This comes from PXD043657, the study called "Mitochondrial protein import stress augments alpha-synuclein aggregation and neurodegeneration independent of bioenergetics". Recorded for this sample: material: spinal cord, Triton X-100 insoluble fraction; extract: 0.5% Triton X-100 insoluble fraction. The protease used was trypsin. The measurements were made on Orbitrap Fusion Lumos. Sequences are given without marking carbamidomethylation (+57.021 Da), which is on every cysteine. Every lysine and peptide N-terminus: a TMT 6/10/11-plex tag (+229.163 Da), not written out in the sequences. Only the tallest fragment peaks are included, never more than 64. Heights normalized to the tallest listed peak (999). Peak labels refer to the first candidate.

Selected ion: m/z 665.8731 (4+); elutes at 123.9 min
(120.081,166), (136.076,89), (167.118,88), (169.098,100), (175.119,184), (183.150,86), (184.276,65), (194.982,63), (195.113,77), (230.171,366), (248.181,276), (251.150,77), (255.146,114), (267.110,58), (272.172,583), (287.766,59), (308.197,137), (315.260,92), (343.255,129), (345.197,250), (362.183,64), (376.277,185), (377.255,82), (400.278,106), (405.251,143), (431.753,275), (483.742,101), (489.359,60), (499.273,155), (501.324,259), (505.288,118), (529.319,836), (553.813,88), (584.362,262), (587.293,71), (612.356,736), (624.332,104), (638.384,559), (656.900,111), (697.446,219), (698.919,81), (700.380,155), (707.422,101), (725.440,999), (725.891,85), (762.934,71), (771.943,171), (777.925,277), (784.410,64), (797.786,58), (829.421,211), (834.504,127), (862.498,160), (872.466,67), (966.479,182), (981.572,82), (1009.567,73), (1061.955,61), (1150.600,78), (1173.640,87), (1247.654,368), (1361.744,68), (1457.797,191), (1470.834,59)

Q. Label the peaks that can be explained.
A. 175.119 y1 +R, 272.172 y2 +P, 587.293 y4 +WE, 700.380 y5 +L, 829.421 y6 +E, 966.479 y7 +H, 483.742 y7(2+), 1150.600 y9 +AL, 1247.654 y10 +P, 624.332 y10(2+), 1457.797 y12 +PL, 777.925 y13(2+) +P, 345.197 b1 +D, 499.273 b3 +PG, 612.356 b4 +L, 725.440 b5 +L, 862.498 b6 +H, 431.753 b6(2+), 1009.567 b7 +F, 505.288 b7(2+), 553.813 b8(2+) +P, 255.146 y2-NH3, 584.362 a4, 697.446 a5, 834.504 a6, 981.572 a7, 167.118 int. PP-CO, 169.098 int. PA, 195.113 int. PP, 251.150 int. LH, 267.110 int. HE, 308.197 int. PPL, 405.251 int. PPPL, 120.081 imm. F, 230.171 intact tag

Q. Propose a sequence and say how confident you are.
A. DPGLLHFPPPLPALHELWEPR - 99%

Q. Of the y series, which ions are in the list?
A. y1, y2, y4, y5, y6, y7, y9, y10, y12 and y13.